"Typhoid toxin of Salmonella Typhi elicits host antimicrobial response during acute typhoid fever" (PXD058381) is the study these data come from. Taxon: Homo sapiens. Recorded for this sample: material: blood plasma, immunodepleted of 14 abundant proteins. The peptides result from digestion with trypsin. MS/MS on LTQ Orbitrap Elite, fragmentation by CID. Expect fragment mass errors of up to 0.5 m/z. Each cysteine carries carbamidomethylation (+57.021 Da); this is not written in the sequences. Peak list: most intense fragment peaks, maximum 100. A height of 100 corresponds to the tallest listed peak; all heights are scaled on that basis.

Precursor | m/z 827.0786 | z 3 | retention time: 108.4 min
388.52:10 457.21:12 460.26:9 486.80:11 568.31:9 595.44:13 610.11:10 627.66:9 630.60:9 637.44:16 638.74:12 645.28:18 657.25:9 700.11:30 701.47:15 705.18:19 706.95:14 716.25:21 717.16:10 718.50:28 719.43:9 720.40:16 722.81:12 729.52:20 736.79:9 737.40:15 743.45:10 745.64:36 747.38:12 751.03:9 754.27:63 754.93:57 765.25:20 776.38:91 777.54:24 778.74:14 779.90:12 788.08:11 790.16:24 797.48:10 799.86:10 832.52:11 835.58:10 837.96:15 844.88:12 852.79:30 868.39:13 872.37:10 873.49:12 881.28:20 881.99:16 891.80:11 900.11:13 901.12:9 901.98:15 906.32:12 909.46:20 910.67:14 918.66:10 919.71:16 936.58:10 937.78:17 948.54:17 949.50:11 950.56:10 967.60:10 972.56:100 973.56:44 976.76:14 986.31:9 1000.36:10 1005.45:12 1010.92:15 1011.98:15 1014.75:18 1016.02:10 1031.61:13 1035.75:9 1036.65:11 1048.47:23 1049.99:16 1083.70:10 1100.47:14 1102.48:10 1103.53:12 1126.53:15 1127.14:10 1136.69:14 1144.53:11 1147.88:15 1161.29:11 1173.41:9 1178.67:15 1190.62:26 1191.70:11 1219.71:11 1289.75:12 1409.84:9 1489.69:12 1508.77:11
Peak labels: 972.56 y8+, 776.38 y6+, 754.27 b12++, 973.56 y8+ isotope, 745.64 b12-H2O++, 1190.62 y9+, 777.54 y6+ isotope, 1048.47 b9+, 645.28 b11++, 1489.69 b12-H2O+, 1191.70 y9+ isotope
Rank 1: TIDQM(+15.99)LNSELQW(+31.99)PVPDIYLR
How sure: 90%
Next best: none
Calculated monoisotopic mass: 2478.2101 Da; Mass error: +1.6 ppm; Backbone bonds with an ion: 4 of 19; Protein match: Apolipoprotein B-100 (APOB, P04114); Location: 2675-2694; Protein's organism: Homo sapiens; Observed mass: 2478.214 Da; Residues the ladder does not order: T1-E9, L10-Q11, P13-V14, P15-R20